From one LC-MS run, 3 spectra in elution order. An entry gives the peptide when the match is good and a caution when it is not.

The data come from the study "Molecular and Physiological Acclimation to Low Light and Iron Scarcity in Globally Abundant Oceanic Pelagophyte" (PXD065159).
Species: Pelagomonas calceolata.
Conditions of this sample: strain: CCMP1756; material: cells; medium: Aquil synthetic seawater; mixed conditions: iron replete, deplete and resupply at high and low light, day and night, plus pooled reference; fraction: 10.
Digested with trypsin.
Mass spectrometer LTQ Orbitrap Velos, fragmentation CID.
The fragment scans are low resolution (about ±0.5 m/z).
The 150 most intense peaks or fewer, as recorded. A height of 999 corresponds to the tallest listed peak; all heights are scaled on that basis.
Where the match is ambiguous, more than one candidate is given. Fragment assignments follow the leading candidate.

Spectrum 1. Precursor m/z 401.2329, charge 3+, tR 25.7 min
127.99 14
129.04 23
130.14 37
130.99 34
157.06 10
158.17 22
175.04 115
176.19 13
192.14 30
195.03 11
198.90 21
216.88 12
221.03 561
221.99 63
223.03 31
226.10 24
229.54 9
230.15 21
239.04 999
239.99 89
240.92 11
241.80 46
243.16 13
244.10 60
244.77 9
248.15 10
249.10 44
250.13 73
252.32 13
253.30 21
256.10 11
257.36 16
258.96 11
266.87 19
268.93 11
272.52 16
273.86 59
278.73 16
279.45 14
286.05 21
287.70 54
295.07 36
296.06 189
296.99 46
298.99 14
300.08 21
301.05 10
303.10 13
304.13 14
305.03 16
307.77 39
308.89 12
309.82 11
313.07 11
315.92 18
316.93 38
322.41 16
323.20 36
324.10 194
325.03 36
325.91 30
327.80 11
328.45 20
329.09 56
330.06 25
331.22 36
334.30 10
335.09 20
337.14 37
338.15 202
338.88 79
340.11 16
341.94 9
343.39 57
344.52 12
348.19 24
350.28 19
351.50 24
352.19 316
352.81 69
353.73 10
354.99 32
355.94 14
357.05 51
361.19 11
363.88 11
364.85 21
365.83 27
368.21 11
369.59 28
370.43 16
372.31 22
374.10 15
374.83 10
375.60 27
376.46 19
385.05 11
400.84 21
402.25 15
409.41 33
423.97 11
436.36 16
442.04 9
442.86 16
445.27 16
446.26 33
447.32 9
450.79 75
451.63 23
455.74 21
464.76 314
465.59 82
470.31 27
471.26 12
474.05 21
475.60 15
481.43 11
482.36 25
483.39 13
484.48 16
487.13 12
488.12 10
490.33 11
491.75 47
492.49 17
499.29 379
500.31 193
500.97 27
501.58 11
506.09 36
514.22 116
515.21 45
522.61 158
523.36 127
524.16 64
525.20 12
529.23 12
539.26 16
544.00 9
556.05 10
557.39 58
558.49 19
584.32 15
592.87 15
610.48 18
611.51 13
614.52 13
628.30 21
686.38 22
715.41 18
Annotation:
175.04 y1 +R
499.29 y4 +PQV
628.30 y5 +E
331.22 b1 +[TMT6plex]-T
352.19 b4++ +RSE
464.76 b6++ +PQ
514.22 b7++ +V
Candidates: {"[TMT6plex]-TRSEPQVR": "80%", "another sequence or form": "20%"}

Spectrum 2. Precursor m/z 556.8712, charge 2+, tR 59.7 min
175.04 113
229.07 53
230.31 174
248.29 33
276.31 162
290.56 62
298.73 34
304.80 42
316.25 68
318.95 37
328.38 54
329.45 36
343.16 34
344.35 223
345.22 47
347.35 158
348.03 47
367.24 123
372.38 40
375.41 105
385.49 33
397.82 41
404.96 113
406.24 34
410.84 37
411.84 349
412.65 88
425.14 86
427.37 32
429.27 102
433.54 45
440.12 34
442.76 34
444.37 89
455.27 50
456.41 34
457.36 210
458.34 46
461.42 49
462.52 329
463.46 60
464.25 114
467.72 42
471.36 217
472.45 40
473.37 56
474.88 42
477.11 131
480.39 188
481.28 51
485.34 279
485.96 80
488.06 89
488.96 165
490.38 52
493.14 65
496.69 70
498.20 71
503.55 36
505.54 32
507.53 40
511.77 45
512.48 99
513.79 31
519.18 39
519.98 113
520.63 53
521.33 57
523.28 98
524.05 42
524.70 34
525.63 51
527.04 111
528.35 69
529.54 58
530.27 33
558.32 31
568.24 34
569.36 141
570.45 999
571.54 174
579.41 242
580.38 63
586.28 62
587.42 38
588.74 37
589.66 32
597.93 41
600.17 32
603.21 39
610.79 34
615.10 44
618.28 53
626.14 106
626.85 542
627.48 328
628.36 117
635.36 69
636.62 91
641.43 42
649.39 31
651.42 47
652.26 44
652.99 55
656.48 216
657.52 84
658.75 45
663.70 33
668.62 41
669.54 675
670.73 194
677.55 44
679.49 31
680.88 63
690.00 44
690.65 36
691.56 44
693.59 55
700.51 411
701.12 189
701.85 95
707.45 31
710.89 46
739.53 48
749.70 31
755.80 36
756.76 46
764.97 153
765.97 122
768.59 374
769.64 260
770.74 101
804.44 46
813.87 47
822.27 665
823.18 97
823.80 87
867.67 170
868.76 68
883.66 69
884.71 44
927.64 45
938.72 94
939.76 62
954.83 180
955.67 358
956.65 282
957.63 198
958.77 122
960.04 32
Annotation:
175.04 y1 +R
444.37 y4 +VVA
656.48 y6 +LV
769.64 y7 +L
344.35 b1 +[TMT6plex]-N
457.36 b2 +L
570.45 b3 +L
669.54 b4 +V
768.59 b5 +V
867.67 b6 +V
938.72 b7 +A
427.37 y4-NH3
316.25 a1
458.34 b2 M+1
571.54 b3 M+1
657.52 y6 M+1
670.73 b4 M+1
770.74 y7 M+1
868.76 b6 M+1
939.76 b7 M+1
Candidates: {"[TMT6plex]-NLLVVVAR": "85%", "another sequence or form": "15%"}
Elemental formula: C48[13C]4H94N13[15N]O12

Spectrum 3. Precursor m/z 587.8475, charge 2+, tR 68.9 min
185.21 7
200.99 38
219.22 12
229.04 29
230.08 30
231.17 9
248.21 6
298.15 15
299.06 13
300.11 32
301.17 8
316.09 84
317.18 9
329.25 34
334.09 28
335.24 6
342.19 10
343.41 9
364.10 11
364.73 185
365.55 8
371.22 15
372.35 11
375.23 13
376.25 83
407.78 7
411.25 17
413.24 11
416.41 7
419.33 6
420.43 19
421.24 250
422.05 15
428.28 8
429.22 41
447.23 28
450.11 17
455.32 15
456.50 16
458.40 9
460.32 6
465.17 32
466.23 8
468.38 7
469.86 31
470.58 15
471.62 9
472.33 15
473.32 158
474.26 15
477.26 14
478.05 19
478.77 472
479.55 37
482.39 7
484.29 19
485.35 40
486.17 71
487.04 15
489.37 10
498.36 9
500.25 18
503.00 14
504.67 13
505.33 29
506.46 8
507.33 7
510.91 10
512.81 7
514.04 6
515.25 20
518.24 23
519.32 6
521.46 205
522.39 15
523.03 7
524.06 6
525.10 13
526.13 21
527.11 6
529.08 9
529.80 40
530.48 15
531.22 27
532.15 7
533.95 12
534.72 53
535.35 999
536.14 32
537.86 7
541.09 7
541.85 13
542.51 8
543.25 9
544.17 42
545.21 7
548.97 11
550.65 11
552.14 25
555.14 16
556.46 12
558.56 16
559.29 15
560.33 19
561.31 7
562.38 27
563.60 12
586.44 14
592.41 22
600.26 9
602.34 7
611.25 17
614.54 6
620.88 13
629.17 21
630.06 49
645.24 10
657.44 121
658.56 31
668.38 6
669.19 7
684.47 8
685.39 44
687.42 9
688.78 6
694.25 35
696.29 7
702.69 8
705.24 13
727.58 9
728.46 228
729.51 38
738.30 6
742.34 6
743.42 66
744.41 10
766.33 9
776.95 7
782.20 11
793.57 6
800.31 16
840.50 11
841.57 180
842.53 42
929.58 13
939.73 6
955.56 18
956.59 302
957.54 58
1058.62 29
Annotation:
334.09 y3 +DLS
447.23 y4 +L
518.24 y5 +A
473.32 b3 +[TMT6plex]-AAT
657.44 b5 +LA
728.46 b6 +A
841.57 b7 +L
956.59 b8 +D
316.09 y3-H2O
429.22 y4-H2O
474.26 b3 M+1
519.32 y5 M+1
658.56 b5 M+1
729.51 b6 M+1
842.53 b7 M+1
957.54 b8 M+1
Candidates: {"[TMT6plex]-AATLAALDLS": "95%"}
Elemental formula: C49[13C]4H92N11[15N]O17